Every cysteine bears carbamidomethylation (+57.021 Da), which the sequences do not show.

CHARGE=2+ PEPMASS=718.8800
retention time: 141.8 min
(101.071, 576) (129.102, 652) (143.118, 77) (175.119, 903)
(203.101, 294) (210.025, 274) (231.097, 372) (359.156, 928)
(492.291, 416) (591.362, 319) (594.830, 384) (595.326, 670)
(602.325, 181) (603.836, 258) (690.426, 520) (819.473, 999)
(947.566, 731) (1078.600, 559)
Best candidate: TEQMKEVVGFLR, very high, 99%
Modified residues: none
Molecular formula: C63H105N17O19S
Theoretical neutral mass: 1435.7493 Da
Precursor error: -2.7 ppm
Explained intensity: 87%
Bonds covered: 8 of 11
Source protein: O-succinylhomoserine sulfhydrylase (metZ, Q88LD4)
Location: 236-247
Measured neutral mass: 1435.745 Da
Order not shown by the fragments: T1-E2, G9-L11
Matched peaks: {"y7": 819.473, "b3": 359.156, "y1": 175.119, "y8": 947.566, "y10-NH3^2": 595.326, "immonium Q": 101.071, "y9": 1078.600, "y6": 690.426, "y4": 492.291, "y10-H2O^2": 594.830, "b2": 231.097, "y5": 591.362, "a2": 203.101, "y10^2": 603.836}

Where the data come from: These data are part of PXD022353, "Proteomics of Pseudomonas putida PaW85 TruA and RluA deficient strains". Sample source (organism): Pseudomonas putida KT2440. Recorded for this sample: strain: PaW85 (KT2440 isogenic); material: whole cells; genotype: rluA deletion; medium: M9 glucose + casamino acids; time: mid-log phase. Proteins were proteolysed with trypsin. Spectra were acquired on LTQ Orbitrap XL.